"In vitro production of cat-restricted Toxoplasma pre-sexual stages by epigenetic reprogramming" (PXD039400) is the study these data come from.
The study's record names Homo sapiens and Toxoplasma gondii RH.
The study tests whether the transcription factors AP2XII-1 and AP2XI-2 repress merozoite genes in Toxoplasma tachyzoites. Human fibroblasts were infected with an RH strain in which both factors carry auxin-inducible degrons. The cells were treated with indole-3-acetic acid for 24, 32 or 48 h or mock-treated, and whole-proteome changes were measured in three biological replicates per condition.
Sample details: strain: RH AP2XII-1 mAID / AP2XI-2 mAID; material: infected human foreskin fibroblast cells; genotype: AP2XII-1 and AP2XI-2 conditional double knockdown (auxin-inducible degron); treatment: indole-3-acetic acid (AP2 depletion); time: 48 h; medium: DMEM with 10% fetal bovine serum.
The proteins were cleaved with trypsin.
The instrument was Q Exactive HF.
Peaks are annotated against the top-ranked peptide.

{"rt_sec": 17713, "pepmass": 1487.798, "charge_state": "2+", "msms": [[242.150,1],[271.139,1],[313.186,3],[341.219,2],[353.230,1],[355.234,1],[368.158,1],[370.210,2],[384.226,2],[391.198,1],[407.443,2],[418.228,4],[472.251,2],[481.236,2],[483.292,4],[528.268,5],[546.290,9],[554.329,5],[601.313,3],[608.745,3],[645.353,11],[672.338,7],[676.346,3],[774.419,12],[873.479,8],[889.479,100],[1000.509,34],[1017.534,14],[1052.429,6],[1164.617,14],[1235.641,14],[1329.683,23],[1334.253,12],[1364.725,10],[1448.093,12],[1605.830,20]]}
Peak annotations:
  418.23 y(4)
  546.29 y(5) +Q
  645.35 y(6) +V
  889.48 y(8) +PF
  1017.53 y(9) +Q
  1164.62 y(10) +F
  1235.64 y(11) +A
  341.22 b(3) +VLQ
  483.29 b(5) +AA
  554.33 b(6) +A
  774.42 b(8) +YG
  873.48 b(9) +V
  528.27 y(5)-H2O
  1000.51 y(9)-NH3
  242.15 int. LQ
  271.14 int. QAA
  313.19 int. LQA
  355.23 int. LLQ
  370.21 int. LQQ
  384.23 int. LQAA
  391.20 int. AYGV
  672.34 int. PFVQEA
ID: VLQAAAYGVQQGALLQQAFQPFVQEAAK (probable, 90%)
Theoretical neutral mass: 2973.5712 Da; Matched intensity: 72%; Backbone bonds with an ion: 12 of 27; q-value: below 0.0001; Protein match: HEAT repeat-containing protein (BN1205_026320, B6KJ39); Protein's organism: Toxoplasma gondii; Observed mass: 2973.581 Da; Order not shown by the fragments: V1-Q3, Y7-G8, Q10-Q17, P21-F22, E25-K28